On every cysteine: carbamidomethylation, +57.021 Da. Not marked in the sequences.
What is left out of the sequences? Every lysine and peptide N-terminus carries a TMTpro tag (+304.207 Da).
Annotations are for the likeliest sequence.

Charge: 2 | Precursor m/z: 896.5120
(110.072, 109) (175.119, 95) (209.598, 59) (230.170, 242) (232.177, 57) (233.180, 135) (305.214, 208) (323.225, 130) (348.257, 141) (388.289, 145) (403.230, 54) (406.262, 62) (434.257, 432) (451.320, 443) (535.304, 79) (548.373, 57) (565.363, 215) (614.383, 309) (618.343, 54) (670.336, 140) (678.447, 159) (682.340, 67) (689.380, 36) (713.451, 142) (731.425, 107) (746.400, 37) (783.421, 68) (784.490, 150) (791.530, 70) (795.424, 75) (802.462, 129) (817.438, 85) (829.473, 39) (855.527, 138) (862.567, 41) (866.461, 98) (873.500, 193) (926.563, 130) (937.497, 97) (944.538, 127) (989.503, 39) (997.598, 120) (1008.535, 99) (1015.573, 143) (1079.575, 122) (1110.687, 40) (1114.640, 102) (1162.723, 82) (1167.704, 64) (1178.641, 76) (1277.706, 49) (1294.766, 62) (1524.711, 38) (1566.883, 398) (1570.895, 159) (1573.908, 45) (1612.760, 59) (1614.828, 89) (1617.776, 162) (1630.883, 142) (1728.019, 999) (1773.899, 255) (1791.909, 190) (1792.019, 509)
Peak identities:
451.320: y1
614.383: y2
713.451: y3
784.490: y4
855.527: y5
926.563: y6
997.598: y7
1110.687: y8
434.257: b1
535.304: b2
682.340: b3
795.424: b4
866.461: b5
937.497: b6
1008.535: b7
1079.575: b8
1178.641: b9
1294.766: y10-CH4SO
618.343: b3-CH4SO
731.425: b4-CH4SO
802.462: b5-CH4SO
873.500: b6-CH4SO
944.538: b7-CH4SO
1015.573: b8-CH4SO
1114.640: b9-CH4SO
1277.706: b10-CH4SO
406.262: a1
1792.019: p
305.214: cleaved tag
Putative IDs:
1. ETM(ox)LAAAAVYK: 99%
Modified residues: oxidation on M3
Calculated monoisotopic mass: 1791.0098 Da
Precursor error: -0.2 ppm
Share of listed intensity explained: 47%
Backbone bonds with an ion: 10 of 10
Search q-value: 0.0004
Protein's organism: Python bivittatus
Observed mass: 1791.009 Da
Residues the ladder does not order: none

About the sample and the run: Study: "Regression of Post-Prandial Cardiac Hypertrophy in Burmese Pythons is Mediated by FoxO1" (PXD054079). The sample was prepared from Python bivittatus. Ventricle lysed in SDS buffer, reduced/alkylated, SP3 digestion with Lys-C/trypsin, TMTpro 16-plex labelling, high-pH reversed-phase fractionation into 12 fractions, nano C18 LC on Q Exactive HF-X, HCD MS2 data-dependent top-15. Protein digestion was performed with trypsin. Instrument of acquisition: Q Exactive HF-X. Note that fragments of known charge are reported as if singly charged.